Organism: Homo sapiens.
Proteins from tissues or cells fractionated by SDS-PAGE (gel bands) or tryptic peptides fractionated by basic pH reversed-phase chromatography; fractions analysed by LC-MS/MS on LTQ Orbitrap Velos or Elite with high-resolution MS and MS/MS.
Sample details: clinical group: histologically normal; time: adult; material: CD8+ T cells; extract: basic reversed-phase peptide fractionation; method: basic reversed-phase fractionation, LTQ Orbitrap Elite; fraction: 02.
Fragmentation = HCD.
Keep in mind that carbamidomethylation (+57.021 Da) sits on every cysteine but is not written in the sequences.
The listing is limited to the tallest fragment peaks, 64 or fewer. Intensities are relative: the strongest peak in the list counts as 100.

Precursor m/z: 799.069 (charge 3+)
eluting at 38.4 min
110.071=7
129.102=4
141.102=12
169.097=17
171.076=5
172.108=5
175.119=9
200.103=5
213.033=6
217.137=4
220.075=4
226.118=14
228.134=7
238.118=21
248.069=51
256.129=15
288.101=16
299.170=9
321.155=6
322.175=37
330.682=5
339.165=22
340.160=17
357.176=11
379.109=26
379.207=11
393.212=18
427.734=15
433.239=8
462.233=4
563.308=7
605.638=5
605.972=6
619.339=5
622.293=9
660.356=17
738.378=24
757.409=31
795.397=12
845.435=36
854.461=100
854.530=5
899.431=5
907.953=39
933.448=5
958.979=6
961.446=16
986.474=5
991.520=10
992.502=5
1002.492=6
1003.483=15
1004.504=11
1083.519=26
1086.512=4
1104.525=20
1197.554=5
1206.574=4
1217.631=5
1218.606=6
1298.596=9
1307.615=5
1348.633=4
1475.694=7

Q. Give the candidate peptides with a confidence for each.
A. [Gln->pyro-Glu]-QIPASTPQNPATSQHPPPPPGHR
Confidence: 99%

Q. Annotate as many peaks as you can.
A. 110.071 H immonium | 141.102 PA-CO internal | 169.097 PA internal | 175.119 y1 | 226.118 PQ internal | 238.118 PAS-H2O internal | 256.129 PAS internal | 322.175 b3 | 330.682 y6²⁺ | 340.160 PQN internal | 357.176 PAST internal | 379.207 y7²⁺ | 393.212 b4 | 427.734 y8²⁺ | 462.233 b5-H2O | 563.308 y5 | 622.293 PATSQH internal | 660.356 y6 | 738.378 y14²⁺ | 757.409 y7 | 795.397 y15²⁺ | 854.461 y8 | 907.953 y17²⁺ | 991.520 y9

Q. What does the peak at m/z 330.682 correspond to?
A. m/z 330.682 represents y6²⁺, namely the last 6 residues (PPPGHR), charge 2+.

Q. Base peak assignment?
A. m/z 854.461 is due to y8, that is, the last 8 residues (PPPPPGHR), charge 1+.

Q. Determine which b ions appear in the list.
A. b3 and b4.

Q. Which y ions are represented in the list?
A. y1, y5, y6, y7, y8, y9, y14, y15 and y17.